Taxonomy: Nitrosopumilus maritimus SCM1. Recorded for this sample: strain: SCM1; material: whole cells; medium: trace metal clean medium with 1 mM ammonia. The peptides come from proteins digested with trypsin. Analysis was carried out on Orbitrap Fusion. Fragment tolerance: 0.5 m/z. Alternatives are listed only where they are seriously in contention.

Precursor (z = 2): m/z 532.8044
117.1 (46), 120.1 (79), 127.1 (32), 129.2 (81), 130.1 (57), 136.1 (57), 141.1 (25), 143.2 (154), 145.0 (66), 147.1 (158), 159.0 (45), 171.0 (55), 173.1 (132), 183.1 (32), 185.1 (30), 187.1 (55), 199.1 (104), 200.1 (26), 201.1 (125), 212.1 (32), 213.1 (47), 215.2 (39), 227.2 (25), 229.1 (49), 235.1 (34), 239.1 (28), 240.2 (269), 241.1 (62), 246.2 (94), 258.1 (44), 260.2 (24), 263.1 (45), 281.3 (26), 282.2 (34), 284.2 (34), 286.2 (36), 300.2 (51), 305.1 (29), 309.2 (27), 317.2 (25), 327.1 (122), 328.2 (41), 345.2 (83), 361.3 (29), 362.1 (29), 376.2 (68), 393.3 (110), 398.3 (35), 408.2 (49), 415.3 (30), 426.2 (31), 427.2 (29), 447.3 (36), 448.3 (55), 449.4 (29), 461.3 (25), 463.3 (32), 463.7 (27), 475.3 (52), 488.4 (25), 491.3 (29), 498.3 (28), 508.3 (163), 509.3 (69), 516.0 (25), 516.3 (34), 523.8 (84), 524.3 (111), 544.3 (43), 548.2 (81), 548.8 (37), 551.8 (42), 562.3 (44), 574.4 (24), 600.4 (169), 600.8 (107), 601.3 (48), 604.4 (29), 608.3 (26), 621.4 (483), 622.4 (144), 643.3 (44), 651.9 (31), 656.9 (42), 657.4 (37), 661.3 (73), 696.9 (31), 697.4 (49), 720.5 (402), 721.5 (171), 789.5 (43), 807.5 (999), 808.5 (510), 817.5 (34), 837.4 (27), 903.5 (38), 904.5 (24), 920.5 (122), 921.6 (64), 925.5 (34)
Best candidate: GSLSVLDFVK
Estimated probability: 0.99
Elemental formula: C49H81N11O15
Calculated monoisotopic mass: 1063.5914 Da
Error: +2.7 ppm
Backbone bonds with an ion: 8 of 9
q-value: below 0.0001
Protein's organism: Nitrosopumilus maritimus
Explained peaks: 147.1 y1; 246.2 y2; 393.3 y3; 508.3 y4; 621.4 y5; 720.5 y6; 807.5 y7; 920.5 y8; 145.0 b2; 258.1 b3; 345.2 b4; 129.2 y1-H2O; 376.2 y3-NH3; 491.3 y4-NH3; 604.4 y5-NH3; 789.5 y7-H2O; 903.5 y8-NH3; 127.1 b2-H2O; 240.2 b3-H2O; 327.1 b4-H2O; 426.2 b5-H2O; 117.1 a2; 317.2 a4; 523.8 p-H2O^2; 120.1 immonium F; 509.3 y4 13C; 622.4 y5 13C; 721.5 y6 13C; 808.5 y7 13C; 904.5 y8-NH3 13C; 921.6 y8 13C